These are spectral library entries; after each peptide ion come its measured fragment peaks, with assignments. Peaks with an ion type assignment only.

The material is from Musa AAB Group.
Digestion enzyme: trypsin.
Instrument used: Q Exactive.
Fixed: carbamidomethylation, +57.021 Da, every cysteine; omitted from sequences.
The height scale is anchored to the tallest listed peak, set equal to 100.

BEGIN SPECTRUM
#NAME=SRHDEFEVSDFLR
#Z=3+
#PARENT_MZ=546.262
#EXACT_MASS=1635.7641
m/z           I(rel) [%]    label
=========================================
120.080       77            F immonium
158.092       5             y1-NH3
175.117       51            y1
248.616       15            b4++
313.137       30            b5++
386.671       19            b6++
435.271       35            y3
451.197       42            b7++
496.225       30            b4
550.294       23            y4
625.268       57            b5
637.329       100           y5
736.397       49            y6
772.330       22            b6
847.431       11            y7-H2O
865.440       20            y7
873.385       10            a7
901.377       39            b7
END SPECTRUM
Match confidence: 99%